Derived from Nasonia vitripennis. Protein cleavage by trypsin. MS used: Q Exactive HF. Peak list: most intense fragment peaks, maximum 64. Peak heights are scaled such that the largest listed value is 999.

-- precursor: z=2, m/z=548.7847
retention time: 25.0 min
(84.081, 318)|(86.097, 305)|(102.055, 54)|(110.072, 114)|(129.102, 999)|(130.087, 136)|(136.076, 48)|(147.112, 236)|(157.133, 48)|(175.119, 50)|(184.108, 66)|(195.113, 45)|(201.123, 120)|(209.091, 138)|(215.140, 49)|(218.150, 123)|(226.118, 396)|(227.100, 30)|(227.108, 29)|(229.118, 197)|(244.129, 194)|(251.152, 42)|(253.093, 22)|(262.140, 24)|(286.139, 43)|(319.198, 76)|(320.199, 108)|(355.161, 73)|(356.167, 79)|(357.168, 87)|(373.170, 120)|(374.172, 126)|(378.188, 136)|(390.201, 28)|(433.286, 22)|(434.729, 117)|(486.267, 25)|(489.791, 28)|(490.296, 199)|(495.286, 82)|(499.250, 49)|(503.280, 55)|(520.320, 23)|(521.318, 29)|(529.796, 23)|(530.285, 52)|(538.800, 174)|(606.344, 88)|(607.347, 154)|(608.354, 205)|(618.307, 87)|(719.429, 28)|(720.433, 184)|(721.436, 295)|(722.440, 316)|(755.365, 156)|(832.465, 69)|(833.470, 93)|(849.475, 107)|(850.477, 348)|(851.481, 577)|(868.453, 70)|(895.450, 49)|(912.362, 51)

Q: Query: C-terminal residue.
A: It is lysine (K).

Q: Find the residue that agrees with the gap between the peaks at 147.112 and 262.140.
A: Subtraction gives 115.028, which matches the residue mass of aspartate (D) (115.027).

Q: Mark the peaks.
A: y(1) at 147.11 | y(2) at 262.14 | y(3) at 390.20 | y(4) at 503.28 | y(5) at 618.31 | y(6) at 755.37 | y(6)(2+) at 378.19 | y(7) at 868.45 | y(7)(2+) at 434.73 | y(8)(2+) at 499.25 | b(2) at 229.12 | y(1)-H2O at 129.10 | y(1)-NH3 at 130.09 | y(2)-H2O at 244.13 | y(3)-NH3 at 373.17 | a(2) at 201.12 | immonium K-NH3 at 84.08 | immonium L/I at 86.10 | immonium E at 102.06 | immonium H at 110.07

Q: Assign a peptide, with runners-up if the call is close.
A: VEIHDLQDK
Confidence: very high, 99%

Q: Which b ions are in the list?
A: b2.

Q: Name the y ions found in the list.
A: y1, y2, y3, y4, y5, y6, y7 and y8.

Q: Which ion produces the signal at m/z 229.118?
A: m/z 229.118 is identified as b(2), representing the first 2 residues (VE), charge 1+.

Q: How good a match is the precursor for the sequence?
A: Computed m/z 548.7853, giving -1.1 ppm error.